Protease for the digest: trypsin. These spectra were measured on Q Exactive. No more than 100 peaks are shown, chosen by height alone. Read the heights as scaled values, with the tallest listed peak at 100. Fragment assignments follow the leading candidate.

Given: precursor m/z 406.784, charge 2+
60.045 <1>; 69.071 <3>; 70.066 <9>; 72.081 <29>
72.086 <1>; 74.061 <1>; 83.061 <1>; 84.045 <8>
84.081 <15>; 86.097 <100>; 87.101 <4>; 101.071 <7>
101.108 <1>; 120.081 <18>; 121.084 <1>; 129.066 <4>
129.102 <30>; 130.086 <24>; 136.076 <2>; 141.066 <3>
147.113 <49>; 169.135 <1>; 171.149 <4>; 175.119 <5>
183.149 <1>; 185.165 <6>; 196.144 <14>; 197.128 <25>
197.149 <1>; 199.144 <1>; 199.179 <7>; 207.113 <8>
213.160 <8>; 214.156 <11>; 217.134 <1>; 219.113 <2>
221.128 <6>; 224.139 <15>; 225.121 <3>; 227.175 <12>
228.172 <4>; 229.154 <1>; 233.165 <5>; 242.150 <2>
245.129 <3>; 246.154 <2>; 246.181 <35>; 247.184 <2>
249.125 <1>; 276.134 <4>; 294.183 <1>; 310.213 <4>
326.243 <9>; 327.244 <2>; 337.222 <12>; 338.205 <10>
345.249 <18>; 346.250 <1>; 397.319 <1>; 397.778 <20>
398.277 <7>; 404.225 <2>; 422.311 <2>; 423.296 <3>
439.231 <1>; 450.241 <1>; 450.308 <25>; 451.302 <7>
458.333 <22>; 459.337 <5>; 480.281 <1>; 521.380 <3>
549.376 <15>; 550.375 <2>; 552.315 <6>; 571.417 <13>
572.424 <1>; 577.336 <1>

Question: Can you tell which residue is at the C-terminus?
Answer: It is lysine (K).

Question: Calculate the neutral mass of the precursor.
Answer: Result 811.553 Da; calc: (m/z − 1.00728) × 2.

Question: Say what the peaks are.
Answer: {"147.113": "y1 +K", "246.181": "y2 +V", "345.249": "y3 +V", "458.333": "y4 +L", "571.417": "y5 +I", "242.150": "b2 +QL", "129.102": "y1-H2O", "130.086": "y1-NH3", "228.172": "y2-H2O", "229.154": "y2-NH3", "224.139": "b2-H2O", "225.121": "b2-NH3", "337.222": "b3-H2O", "338.205": "b3-NH3", "450.308": "b4-H2O", "549.376": "b5-H2O", "101.071": "a1", "214.156": "a2", "397.778": "p-H2O++", "171.149": "int. VV-CO", "185.165": "int. LV-CO", "199.144": "int. VV", "199.179": "int. LI-CO", "213.160": "int. LV", "227.175": "int. LI", "326.243": "int. ILV", "72.081": "immonium V", "84.045": "immonium Q-NH3", "84.081": "immonium K-NH3", "86.097": "immonium L/I", "101.108": "immonium K", "87.101": "immonium L/I isotope", "247.184": "y2 isotope", "327.244": "int. ILV isotope", "346.250": "y3 isotope", "398.277": "p-H2O++ isotope", "459.337": "y4 isotope", "550.375": "b5-H2O isotope", "572.424": "y5 isotope"}

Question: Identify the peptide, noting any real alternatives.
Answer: QLILVVK (very strong, 98%)

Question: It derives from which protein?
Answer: Clathrin heavy chain (DPMN_010657, A0A9D4N2J7), residues 133 to 139.

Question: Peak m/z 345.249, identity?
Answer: mz=345.249; ion=y3; description=the last 3 residues (VVK), charge 1+